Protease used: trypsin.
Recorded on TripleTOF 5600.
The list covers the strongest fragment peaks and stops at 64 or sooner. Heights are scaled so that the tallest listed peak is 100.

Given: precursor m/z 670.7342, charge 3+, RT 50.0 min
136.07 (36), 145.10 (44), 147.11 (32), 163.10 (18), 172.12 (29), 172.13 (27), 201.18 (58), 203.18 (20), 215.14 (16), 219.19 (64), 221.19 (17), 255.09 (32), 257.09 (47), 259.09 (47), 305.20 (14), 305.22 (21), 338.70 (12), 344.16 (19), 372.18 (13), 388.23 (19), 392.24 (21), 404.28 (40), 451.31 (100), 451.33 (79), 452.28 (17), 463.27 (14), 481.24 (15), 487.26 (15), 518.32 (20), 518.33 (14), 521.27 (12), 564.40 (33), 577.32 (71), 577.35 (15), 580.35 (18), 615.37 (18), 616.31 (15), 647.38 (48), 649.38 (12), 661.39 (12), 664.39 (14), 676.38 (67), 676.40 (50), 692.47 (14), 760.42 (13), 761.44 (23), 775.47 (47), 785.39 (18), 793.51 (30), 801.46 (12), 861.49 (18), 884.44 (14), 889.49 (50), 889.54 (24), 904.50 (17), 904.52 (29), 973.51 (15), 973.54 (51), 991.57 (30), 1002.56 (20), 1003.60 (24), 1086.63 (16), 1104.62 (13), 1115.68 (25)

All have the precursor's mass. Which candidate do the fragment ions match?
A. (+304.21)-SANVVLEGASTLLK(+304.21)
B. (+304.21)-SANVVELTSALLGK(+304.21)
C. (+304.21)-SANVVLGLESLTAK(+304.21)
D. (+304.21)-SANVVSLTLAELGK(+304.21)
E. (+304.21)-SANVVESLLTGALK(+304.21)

Selected: E, (+304.21)-SANVVESLLTGALK(+304.21). A count of matched b and y ions gives 6 for A, 6 for B, 5 for C, 6 for D and 10 for E.

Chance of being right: 99%
Interpreted peaks:
| m/z | ion |
|---|---|
| 392.24 | b1 |
| 451.33 | y1 |
| 564.40 | y2 |
| 577.32 | b3 |
| 676.40 | b4 |
| 692.47 | y4 |
| 775.47 | b5 |
| 793.51 | y5 |
| 904.50 | b6 |
| 973.54 | b7-H2O |
| 1086.63 | b8-H2O |
| 1104.62 | b8 |